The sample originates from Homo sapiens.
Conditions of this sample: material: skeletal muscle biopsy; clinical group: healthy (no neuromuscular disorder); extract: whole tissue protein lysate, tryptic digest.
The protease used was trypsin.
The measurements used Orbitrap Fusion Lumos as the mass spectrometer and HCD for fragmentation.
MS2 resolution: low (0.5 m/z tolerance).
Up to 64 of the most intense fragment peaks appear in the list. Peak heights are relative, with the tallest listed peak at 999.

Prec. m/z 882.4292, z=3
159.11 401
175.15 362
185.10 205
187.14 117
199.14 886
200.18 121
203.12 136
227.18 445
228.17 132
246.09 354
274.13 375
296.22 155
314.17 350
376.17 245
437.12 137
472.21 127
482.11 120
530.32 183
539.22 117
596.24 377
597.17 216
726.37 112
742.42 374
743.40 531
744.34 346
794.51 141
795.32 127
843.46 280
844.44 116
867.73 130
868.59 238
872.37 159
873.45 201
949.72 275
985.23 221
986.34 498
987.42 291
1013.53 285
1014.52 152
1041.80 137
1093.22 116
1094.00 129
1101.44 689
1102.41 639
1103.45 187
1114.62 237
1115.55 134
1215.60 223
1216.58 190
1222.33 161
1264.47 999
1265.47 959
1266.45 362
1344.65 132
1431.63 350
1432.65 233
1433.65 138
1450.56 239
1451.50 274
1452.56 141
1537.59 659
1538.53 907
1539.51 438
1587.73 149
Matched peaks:
175.15  y1 +R
530.32  y4 +QVK
742.42  y6 +PD
843.46  y7 +T
1013.53  y9 +GL
1114.62  y10 +T
1215.60  y11 +T
1344.65  y12 +E
1431.63  y13 +S
1587.73  y15 +GV
794.51  y15++
949.72  y17++ +YF
985.23  y18++ +A
1041.80  y19++ +L
1093.22  y20++ +C
1222.33  y22++ +EE
203.12  b2 +TT
185.10  b2-H2O
314.17  b3-H2O
844.44  y7 iso1
1014.52  y9 iso1
1216.58  y11 iso1
1432.65  y13 iso1
Best hit: TTEECLAYFGVSETTGLTPDQVKR [very strong, 99%]
Error: -1.2 ppm
Cleavages seen: 15 of 23
Species: Homo sapiens
Precursor neutral mass: 2644.266 Da
Stretches of unproven order: Y8-F9, G10-V11, G16-L17, P19-D20, Q21-K23